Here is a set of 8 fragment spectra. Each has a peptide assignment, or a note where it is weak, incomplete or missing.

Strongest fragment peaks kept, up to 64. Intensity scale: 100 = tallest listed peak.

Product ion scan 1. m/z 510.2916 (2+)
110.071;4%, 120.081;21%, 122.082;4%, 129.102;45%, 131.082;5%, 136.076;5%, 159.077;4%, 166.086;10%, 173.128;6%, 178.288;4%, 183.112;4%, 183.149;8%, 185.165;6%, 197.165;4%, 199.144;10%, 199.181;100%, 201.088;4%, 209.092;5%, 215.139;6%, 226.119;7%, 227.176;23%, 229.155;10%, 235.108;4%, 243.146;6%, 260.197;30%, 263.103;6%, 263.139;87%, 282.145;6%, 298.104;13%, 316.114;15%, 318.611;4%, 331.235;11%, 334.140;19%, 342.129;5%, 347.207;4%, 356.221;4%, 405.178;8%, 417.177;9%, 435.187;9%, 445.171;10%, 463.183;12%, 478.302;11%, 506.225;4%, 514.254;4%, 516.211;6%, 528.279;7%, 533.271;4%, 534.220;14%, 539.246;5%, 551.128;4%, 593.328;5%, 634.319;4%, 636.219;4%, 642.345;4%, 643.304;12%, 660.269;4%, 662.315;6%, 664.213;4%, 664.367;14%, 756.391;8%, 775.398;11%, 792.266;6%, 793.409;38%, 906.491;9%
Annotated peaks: 260.20 -> y2 +KL; 331.24 -> y3 +A; 478.30 -> y4 +F; 593.33 -> y5 +D; 664.37 -> y6 +A; 793.41 -> y7 +E; 906.49 -> y8 +I; 227.18 -> b2 +LI; 356.22 -> b3 +E; 775.40 -> y7-H2O; 199.18 -> a2; 298.10 -> int(EAD-H2O); 316.11 -> int(EAD); 334.14 -> int(ADF); 347.21 -> int(FAK); 405.18 -> int(ADFA); 463.18 -> int(EADF); 120.08 -> immonium F
Best match: LIEADFAKL
Est. probability: 0.99
PTMs: none
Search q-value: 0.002

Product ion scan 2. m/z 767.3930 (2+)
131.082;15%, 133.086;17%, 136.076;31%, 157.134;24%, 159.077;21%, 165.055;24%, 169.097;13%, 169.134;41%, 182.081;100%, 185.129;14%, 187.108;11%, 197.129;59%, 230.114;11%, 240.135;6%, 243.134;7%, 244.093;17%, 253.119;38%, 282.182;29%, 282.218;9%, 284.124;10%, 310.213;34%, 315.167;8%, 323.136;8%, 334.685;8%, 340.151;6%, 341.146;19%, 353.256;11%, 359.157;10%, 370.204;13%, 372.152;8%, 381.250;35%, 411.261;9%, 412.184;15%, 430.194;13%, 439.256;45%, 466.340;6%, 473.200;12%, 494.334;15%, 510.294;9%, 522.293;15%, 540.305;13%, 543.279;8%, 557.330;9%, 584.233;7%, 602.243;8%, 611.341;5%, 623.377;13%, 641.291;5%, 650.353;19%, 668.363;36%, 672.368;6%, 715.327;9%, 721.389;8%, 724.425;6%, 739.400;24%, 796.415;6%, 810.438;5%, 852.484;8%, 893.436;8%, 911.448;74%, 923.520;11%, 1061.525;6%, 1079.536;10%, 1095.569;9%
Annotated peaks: 182.08 -> y1 +Y; 253.12 -> y2 +A; 340.15 -> y3 +S; 185.13 -> b2 +AL; 282.18 -> b3 +P; 381.25 -> b4 +V; 494.33 -> b5 +I; 623.38 -> b6 +E; 724.43 -> b7 +T; 852.48 -> b8 +Q; 923.52 -> b9 +A; 1095.57 -> b11 +GD; 157.13 -> a2; 353.26 -> a4; 466.34 -> a5; 244.09 -> int(AGD); 310.21 -> int(LPV); 341.15 -> int(ETQ-H2O); 359.16 -> int(ETQ); 372.15 -> int(QAGD); 430.19 -> int(ETQA); 439.26 -> int(PVIE); 540.31 -> int(PVIET); 668.36 -> int(PVIETQ); 136.08 -> immonium Y
Best match: ALPVIETQAGDVSAY
Est. probability: 0.99
PTMs: none
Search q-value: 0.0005

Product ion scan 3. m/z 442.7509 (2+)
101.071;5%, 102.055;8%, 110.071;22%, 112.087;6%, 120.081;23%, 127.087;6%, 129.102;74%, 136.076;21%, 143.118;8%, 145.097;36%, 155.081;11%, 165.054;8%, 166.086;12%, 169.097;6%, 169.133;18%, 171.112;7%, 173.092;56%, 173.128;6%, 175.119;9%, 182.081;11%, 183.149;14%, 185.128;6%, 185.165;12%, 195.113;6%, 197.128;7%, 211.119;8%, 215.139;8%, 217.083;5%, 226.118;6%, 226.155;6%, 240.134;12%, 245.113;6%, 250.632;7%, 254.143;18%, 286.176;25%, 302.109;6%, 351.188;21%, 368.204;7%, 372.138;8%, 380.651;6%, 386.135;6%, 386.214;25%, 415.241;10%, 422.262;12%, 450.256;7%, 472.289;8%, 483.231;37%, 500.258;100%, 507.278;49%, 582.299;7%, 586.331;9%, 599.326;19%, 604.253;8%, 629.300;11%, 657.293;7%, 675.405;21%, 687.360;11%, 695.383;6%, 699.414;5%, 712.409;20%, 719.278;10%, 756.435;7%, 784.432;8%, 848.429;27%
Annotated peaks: 500.26 -> y4; 250.63 -> y4^2; 599.33 -> y5 +V; 712.41 -> y6 +L; 173.09 -> b2 +TA; 286.18 -> b3 +L; 483.23 -> y4-NH3; 582.30 -> y5-NH3; 695.38 -> y6-NH3; 155.08 -> b2-H2O; 145.10 -> a2; 368.20 -> int(PNR); 112.09 -> immonium R-NH3
Best match: TALVPNRN
Est. probability: 0.70
Also possible: something else [0.30]

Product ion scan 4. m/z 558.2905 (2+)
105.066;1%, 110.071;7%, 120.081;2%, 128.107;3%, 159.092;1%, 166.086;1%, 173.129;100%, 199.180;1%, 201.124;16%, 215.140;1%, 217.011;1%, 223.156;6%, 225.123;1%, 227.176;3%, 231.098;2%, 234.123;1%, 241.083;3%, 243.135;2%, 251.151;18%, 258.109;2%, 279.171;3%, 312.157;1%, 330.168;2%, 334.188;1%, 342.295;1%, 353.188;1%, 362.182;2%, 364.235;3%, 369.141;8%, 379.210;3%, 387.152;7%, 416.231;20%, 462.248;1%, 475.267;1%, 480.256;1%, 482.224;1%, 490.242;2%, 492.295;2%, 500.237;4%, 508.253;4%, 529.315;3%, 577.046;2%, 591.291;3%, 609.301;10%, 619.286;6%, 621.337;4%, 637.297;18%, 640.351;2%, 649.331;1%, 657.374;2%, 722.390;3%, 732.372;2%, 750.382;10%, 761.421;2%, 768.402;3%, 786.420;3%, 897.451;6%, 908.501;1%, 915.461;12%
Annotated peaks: 166.09 -> y1 +F; 279.17 -> y2 +L; 416.23 -> y3 +H; 529.32 -> y4 +L; 657.37 -> y5 +Q; 786.42 -> y6 +E; 915.46 -> y7 +E; 201.12 -> b2 +SI; 330.17 -> b3 +E; 640.35 -> y5-NH3; 768.40 -> y6-H2O; 897.45 -> y7-H2O; 312.16 -> b3-H2O; 173.13 -> a2; 215.14 -> int(IE-CO); 223.16 -> int(LH-CO); 225.12 -> int(IE-H2O); 243.14 -> int(IE); 251.15 -> int(LH); 258.11 -> int(EQ); 364.24 -> int(LHL); 369.14 -> int(EEQ-H2O); 379.21 -> int(QLH); 387.15 -> int(EEQ); 492.30 -> int(QLHL); 500.24 -> int(IEEQ); 508.25 -> int(EQLH); 110.07 -> immonium H; 120.08 -> immonium F
Best match: SIEEQLHLF
Est. probability: 0.99
PTMs: none
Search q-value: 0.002

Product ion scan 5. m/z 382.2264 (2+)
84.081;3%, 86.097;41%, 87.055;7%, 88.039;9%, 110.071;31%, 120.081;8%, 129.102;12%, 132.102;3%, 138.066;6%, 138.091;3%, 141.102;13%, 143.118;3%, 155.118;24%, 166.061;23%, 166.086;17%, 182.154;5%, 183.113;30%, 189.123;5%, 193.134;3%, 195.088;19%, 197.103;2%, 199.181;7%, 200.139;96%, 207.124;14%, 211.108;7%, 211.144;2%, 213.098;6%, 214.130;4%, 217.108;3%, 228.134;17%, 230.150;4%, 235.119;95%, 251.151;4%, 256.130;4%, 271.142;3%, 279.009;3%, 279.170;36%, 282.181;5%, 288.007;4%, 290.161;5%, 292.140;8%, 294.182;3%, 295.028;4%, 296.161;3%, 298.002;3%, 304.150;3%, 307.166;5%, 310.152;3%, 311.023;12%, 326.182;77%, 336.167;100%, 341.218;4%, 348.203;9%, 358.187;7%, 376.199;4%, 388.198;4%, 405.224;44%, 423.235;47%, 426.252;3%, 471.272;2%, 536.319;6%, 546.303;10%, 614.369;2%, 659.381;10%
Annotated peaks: 132.10 -> y1 +L; 189.12 -> y2 +G; 326.18 -> y3 +H; 423.24 -> y4 +P; 536.32 -> y5 +I; 228.13 -> b2 +NL; 341.22 -> b3 +I; 405.22 -> y4-H2O; 211.11 -> b2-NH3; 87.06 -> a1; 200.14 -> a2; 292.14 -> int(PHG); 348.20 -> int(IPH); 86.10 -> immonium L/I; 110.07 -> immonium H
Best match: NLIPHGL
Est. probability: 0.99
PTMs: none
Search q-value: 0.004

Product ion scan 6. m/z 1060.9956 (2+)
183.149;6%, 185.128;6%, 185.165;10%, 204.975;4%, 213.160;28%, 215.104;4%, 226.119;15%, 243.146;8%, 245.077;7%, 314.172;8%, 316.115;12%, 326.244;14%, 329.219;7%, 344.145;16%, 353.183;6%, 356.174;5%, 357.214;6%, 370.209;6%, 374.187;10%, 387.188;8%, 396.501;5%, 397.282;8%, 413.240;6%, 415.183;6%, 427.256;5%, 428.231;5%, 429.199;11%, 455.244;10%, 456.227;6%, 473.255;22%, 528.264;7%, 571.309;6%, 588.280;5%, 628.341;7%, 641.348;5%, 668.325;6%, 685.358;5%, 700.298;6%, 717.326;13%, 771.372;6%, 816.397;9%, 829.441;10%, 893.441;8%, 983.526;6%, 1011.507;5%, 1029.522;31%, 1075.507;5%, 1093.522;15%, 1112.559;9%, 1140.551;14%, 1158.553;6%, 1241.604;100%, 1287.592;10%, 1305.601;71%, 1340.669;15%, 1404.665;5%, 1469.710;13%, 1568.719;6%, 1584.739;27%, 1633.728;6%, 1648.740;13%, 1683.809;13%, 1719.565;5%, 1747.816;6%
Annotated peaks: 893.44 -> y7; 1093.52 -> y9 +AE; 1305.60 -> y11 +PD; 1404.67 -> y12 +V; 1648.74 -> y14 +DE; 1747.82 -> y15 +V; 374.19 -> b3 +MNK; 473.26 -> b4 +V; 588.28 -> b5 +D; 717.33 -> b6 +E; 816.40 -> b7 +V; 829.44 -> y7-CH4SO; 1029.52 -> y9-CH4SO; 1075.51 -> y9-H2O; 1241.60 -> y11-CH4SO; 1287.59 -> y11-H2O; 1340.67 -> y12-CH4SO; 1469.71 -> y13-CH4SO; 1584.74 -> y14-CH4SO; 1683.81 -> y15-CH4SO; 356.17 -> b3-H2O; 455.24 -> b4-H2O; 456.23 -> b4-NH3; 700.30 -> b6-NH3; 316.12 -> int(DAE); 344.15 -> int(VDE)
Best match: MNKVDEVPDAETRELVEM[+15.9949]
Est. probability: 0.90
PTMs: oxidation on M18
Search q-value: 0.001

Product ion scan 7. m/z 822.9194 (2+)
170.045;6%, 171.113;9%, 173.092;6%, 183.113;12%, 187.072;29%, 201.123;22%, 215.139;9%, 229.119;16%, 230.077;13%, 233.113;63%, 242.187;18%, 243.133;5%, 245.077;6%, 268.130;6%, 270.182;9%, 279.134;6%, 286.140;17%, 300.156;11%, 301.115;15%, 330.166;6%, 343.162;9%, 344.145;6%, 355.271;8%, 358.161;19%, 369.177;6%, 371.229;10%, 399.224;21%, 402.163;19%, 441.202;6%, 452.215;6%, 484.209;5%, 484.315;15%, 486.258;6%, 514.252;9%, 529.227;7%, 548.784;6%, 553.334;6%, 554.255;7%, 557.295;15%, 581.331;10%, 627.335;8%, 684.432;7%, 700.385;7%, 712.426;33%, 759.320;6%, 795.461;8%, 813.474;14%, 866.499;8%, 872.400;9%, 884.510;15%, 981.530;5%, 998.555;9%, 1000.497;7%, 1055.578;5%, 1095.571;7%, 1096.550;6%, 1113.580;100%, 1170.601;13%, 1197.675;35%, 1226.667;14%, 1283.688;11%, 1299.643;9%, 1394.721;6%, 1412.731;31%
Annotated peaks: 233.11 -> y2 +VD; 242.19 -> b2 +IK; 355.27 -> b3 +I; 484.32 -> b4 +E; 712.43 -> b6 +DI; 813.47 -> b7 +T; 884.51 -> b8 +A; 998.56 -> b9 +N; 1113.58 -> b10 +D; 557.30 -> b10^2; 1226.67 -> b11 +L; 1283.69 -> b12 +G; 1412.73 -> b13 +E; 344.15 -> y3-H2O; 514.25 -> y5-H2O; 581.33 -> b5-H2O; 795.46 -> b7-H2O; 866.50 -> b8-H2O; 981.53 -> b9-NH3; 1095.57 -> b10-H2O; 1096.55 -> b10-NH3; 548.78 -> b10-NH3^2; 1394.72 -> b13-H2O; 684.43 -> a6; 171.11 -> int(LG); 173.09 -> int(TA); 187.07 -> int(GE); 201.12 -> int(DI-CO); 215.14 -> int(IT); 229.12 -> int(DI); 230.08 -> int(ND); 243.13 -> int(IE); 245.08 -> int(ED); 286.14 -> int(DLG); 300.16 -> int(LGE); 301.12 -> int(AND); 330.17 -> int(DIT); 343.16 -> int(NDL); 358.16 -> int(IED); 371.23 -> int(KIE); 399.22 -> int(LGEV); 402.16 -> int(TAND); 486.26 -> int(KIED)
Best match: IKIEDITANDLGEVD
Est. probability: 0.99
PTMs: none
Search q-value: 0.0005

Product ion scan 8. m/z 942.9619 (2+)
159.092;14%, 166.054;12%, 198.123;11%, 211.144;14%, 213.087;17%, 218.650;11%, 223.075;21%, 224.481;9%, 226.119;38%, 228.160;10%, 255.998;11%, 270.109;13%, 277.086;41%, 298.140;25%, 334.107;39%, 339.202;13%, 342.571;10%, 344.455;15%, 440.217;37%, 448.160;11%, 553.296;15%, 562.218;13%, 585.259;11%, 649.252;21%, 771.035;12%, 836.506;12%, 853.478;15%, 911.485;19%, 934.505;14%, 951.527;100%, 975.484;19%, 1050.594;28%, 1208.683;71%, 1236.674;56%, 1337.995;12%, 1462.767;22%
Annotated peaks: 166.05 -> y1 +M[+15.9949]; 223.08 -> y2 +G; 649.25 -> y6; 836.51 -> b7; 951.53 -> b8 +D; 1050.59 -> b9 +V; 1236.67 -> b10 +W; 1462.77 -> b12 +PE; 334.11 -> y3-H2O; 934.51 -> b8-NH3; 1208.68 -> a10; 298.14 -> int(PEA); 159.09 -> immonium W
Best match: RPNIIIEDVWPEAEGM[+15.9949]
Est. probability: 0.90
PTMs: oxidation on M16
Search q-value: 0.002

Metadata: The specimen is from Caenorhabditis elegans. Proteins were cut into peptides with chymotrypsin.